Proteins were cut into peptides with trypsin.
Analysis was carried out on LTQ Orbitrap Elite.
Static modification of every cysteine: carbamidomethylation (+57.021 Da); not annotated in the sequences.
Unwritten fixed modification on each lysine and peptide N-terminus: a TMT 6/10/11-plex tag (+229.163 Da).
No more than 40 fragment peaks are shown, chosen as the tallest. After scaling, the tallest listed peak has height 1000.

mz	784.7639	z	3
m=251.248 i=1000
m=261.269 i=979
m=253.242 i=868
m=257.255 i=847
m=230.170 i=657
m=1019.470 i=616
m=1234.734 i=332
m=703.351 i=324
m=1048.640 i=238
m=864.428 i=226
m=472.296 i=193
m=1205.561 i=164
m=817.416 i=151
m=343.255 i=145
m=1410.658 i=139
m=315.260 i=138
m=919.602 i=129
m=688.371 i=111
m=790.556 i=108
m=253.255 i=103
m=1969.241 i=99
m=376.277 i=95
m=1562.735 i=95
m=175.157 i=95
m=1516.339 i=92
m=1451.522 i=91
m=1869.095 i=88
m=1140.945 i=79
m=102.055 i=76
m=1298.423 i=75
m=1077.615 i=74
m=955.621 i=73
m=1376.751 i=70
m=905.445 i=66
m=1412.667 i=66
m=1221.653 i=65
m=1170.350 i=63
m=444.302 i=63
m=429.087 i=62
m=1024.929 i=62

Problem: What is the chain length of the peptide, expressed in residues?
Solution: Residue count: 15.

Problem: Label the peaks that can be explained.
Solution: 376.277 is y1; 790.556 is y3; 919.602 is y4; 1048.640 is y5; 1234.734 is y7; 343.255 is b1; 472.296 is b2; 688.371 is b4; 817.416 is b5; 1019.470 is b7; 1205.561 is b9; 1562.735 is b12; 315.260 is a1; 444.302 is a2; 102.055 is immonium E; 230.170 is intact tag

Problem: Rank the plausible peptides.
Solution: LESEESDVSVEEGKK (prob. 99%)

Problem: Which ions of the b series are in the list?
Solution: b1, b2, b4, b5, b7, b9 and b12.

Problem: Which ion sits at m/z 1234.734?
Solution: m/z 1234.734 is identified as y7, representing the last 7 residues (SVEEGKK), charge 1+.